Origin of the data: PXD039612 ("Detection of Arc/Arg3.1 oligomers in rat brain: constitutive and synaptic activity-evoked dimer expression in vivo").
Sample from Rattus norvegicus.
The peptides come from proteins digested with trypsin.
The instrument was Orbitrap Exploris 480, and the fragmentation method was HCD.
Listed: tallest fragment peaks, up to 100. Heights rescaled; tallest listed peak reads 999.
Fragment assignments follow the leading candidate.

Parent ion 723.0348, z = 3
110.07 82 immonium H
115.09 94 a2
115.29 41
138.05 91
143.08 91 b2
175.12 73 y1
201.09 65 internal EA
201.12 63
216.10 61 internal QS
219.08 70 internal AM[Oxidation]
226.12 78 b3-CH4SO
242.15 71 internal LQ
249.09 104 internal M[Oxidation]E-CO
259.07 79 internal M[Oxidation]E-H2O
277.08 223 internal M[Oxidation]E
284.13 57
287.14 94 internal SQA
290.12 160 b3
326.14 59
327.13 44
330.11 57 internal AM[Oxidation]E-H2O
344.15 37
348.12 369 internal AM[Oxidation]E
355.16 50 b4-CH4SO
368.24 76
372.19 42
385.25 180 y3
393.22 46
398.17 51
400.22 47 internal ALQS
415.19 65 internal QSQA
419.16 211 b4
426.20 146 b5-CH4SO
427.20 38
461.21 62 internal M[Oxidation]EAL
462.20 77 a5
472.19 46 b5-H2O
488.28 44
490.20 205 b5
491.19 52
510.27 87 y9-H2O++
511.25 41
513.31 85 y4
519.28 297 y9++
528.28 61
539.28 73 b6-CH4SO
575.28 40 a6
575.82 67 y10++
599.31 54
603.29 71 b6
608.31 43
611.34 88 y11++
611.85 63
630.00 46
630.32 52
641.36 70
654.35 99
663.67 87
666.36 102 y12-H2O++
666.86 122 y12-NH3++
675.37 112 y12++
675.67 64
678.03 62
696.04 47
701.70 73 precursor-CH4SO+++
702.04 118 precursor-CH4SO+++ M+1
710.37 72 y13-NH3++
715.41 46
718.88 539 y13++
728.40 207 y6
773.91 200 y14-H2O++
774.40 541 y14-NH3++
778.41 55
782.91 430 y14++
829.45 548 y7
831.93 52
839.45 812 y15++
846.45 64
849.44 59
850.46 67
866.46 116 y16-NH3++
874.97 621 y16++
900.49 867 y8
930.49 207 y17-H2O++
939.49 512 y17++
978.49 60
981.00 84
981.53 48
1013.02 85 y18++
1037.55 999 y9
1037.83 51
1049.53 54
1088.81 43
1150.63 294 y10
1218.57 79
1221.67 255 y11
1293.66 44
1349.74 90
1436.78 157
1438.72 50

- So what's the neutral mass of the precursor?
  Applying (m/z − 1.00728) × 3 yields 2166.083 Da.

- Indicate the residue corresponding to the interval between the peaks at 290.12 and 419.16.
  The difference is 129.04, which corresponds to glutamate (E), residue mass 129.04.

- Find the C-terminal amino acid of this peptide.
  R = arginine.

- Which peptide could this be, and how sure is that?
  AAM[Oxidation]EALQSQALHATSQQPLR
Match confidence: 99%
Not ruled out: none

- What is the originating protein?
  Septin-8 (Septin8, B0BNF1), residues 403 to 422.

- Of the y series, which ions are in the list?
  y1, y3, y4, y6, y7, y8, y9, y10, y11, y12, y13, y14, y15, y16, y17 and y18.